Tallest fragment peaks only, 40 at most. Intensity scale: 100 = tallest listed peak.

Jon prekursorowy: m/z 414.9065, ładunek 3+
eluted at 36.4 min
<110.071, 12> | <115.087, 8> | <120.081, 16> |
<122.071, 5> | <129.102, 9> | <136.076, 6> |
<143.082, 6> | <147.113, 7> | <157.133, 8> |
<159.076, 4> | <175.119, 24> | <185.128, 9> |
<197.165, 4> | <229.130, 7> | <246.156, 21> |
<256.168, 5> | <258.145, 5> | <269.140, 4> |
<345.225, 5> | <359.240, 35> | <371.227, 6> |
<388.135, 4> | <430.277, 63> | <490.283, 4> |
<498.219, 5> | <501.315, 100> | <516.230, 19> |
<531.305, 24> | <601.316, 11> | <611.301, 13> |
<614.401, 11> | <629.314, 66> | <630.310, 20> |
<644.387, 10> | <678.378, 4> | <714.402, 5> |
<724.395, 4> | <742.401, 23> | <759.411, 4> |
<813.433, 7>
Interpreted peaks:
ion	m/z
y1 +R	175.119
y2 +A	246.156
y3 +L	359.240
y4 +A	430.277
y5 +A	501.315
y6 +L	614.401
b2 +KE	258.145
b4 +EE	516.230
b5 +L	629.314
b6 +L	742.401
b7 +A	813.433
y2-NH3	229.130
b4-H2O	498.219
b5-H2O	611.301
a5	601.316
a6	714.402
int(AA-CO)	115.087
int(AA)	143.082
int(LA-CO)	157.133
int(LA)	185.128
int(LAA)	256.168
int(EEE)	388.135
Hits: {"KEEELLAALAR": 0.99}
Modified residues: none; Monoisotopic mass: 1241.6980 Da; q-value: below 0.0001; Order not shown by the fragments: K1-E2

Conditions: Sample organism: Scophthalmus maximus. Sample details: material: liver lipid droplets; time: 48 hours post-injection; treatment: PBS injection (control). Digestion protease: trypsin. The peptide ions were fragmented by HCD; the mass spectrometer was Q Exactive HF.